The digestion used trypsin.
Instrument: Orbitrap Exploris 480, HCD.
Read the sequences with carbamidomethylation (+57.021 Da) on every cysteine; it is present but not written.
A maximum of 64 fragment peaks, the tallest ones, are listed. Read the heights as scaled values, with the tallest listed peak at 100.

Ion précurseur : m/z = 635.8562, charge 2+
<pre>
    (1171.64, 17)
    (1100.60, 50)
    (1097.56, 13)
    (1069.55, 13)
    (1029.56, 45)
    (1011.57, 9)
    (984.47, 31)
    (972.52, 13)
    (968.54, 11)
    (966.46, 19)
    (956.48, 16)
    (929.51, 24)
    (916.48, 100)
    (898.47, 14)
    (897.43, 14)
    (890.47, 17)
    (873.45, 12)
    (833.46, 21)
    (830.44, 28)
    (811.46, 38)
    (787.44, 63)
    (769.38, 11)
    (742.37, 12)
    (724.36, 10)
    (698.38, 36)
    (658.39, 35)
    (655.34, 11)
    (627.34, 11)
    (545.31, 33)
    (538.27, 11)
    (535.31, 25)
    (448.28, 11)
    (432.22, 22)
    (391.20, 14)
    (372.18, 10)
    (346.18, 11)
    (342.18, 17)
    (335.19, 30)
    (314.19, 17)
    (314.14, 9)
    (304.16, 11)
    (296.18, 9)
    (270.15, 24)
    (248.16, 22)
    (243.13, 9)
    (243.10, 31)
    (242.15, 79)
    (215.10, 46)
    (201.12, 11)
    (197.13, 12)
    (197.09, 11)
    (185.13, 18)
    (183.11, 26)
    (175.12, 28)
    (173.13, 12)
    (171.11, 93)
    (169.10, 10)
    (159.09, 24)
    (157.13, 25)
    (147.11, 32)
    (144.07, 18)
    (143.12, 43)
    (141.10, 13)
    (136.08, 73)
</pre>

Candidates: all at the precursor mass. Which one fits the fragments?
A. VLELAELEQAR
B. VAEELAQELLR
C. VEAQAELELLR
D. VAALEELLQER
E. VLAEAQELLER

Option D.

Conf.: 0.99
Annotated peaks: a2 143.12, int(AL-CO) 157.13, b2 171.11, y1 175.12, int(AL) 185.13, b3 242.15, int(LE) 243.13, y2 304.16, int(LEE) 372.18, y3 432.22, y4 545.31, p-NH3 2+ 627.34, y5 658.39, y6 787.44, y7-H2O 898.47, y7 916.48, y8 1029.56, y9 1100.60, y10 1171.64